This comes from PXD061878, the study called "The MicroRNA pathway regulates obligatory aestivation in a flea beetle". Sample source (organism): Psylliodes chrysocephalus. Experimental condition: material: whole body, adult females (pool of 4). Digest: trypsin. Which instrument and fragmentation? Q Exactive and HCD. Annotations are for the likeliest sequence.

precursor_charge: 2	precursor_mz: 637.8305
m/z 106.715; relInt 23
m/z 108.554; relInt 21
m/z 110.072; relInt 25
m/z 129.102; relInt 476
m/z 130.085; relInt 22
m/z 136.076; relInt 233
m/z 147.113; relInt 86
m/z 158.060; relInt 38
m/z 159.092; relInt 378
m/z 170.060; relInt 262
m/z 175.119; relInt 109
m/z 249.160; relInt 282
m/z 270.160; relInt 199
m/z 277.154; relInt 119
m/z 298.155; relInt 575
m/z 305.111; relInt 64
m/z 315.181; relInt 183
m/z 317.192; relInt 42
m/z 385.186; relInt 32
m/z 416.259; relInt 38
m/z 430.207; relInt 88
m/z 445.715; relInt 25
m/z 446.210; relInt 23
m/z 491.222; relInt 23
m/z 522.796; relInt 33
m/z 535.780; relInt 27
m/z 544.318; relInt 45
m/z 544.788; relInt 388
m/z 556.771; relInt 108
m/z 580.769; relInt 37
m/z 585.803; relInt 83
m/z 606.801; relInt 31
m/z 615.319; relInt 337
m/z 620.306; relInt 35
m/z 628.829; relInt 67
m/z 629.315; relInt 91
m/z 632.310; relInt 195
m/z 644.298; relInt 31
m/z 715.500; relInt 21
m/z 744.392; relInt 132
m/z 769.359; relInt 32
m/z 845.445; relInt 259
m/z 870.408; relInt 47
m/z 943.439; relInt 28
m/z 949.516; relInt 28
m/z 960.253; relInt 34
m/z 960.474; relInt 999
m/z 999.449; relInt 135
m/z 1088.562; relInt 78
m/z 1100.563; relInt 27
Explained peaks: [(159.09, "W immonium"), (175.12, "y1"), (298.16, "b2-NH3"), (315.18, "b2"), (317.19, "y3"), (416.26, "y4"), (430.21, "b3"), (535.78, "y10-H2O²⁺"), (544.32, "y5"), (544.79, "y10²⁺"), (629.32, "precursor-NH3²⁺"), (744.39, "y7"), (845.45, "y8"), (943.44, "y9-NH3"), (960.47, "y9"), (1088.56, "y10")]
Match: WKDTEAQVAAR
Confidence: 0.99
Competing matches: none found
Mods: none
Elemental formula: C55H87N17O18
Calculated mass: 1273.6415 Da
Precursor mass error: +3.9 ppm
Share of listed intensity explained: 52%
Cleavages seen: 8 of 10
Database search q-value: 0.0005
From protein: Uncharacterized protein (PSYICH_LOCUS7382, A0A9P0GE83)
Residues: 124-134
Taxon: Psylliodes chrysocephalus
Precursor neutral mass: 1273.646 Da
Residues the ladder does not order: E5-A6